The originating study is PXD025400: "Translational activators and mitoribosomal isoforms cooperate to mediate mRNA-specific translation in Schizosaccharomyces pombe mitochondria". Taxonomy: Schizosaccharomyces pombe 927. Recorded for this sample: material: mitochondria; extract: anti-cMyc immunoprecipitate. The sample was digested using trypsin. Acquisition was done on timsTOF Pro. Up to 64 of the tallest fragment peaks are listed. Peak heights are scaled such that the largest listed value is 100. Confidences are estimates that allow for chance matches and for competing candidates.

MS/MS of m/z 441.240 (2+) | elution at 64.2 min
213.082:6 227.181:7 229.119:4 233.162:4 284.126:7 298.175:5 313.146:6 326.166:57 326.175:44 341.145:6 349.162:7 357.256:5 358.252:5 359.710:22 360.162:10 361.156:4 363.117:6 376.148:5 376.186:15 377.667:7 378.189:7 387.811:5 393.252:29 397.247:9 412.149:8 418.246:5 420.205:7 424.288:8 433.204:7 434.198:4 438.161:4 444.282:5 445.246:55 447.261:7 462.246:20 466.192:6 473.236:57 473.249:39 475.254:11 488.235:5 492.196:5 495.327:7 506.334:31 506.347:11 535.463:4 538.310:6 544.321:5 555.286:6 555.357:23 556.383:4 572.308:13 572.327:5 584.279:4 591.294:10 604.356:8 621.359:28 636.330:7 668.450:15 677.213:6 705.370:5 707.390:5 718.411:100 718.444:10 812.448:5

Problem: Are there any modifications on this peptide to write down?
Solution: Negative.

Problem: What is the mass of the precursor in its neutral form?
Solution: The neutral mass is 880.465 Da, from (m/z − 1.00728) × 2.

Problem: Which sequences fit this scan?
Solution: YPDLFVK (fairly confident, 95%)

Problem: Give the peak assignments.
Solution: 359.710: y6++, 376.148: b3, 376.186: int DLF, 393.252: y3, 473.236: int PDLF, 475.254: int DLFV, 506.334: y4, 572.308: int PDLFV, 621.359: y5, 718.411: y6